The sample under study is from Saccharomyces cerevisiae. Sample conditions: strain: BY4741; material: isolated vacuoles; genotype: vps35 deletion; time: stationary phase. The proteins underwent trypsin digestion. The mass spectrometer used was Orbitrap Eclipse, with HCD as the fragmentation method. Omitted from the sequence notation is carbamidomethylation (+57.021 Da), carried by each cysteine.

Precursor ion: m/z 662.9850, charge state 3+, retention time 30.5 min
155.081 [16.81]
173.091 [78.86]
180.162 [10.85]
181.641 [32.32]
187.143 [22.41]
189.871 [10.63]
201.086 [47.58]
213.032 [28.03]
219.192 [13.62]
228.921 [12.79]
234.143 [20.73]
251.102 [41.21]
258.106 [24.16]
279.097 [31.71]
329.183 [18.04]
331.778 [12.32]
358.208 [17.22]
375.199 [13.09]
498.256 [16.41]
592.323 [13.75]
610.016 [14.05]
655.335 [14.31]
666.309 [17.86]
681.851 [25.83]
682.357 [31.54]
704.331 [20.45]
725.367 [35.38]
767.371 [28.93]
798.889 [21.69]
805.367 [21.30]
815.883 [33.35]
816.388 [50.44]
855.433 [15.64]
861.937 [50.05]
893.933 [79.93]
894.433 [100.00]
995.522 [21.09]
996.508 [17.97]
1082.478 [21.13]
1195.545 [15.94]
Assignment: AEGVANLHLDEATGEM(ox)VSK (confidence 99%)
Theoretical neutral mass: 1985.9364 Da
Precursor mass error: -1.6 ppm
Explained intensity: 50%
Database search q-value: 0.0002
Taxon: Saccharomyces cerevisiae
Order not shown by the fragments: A1-E2, A5-L7, D10-T13, G14-V17, S18-K19
Fragment annotation: 173.091 -> a2+, 201.086 -> b2+, 234.143 -> y2+, 258.106 -> b3+, 655.335 -> b7+, 666.309 -> y6+, 815.883 -> y15++, 816.388 -> y15++ 13C, 861.937 -> y17-CH4SO++, 893.933 -> y17++, 894.433 -> y17++ 13C, 1082.478 -> y10+, 1195.545 -> y11+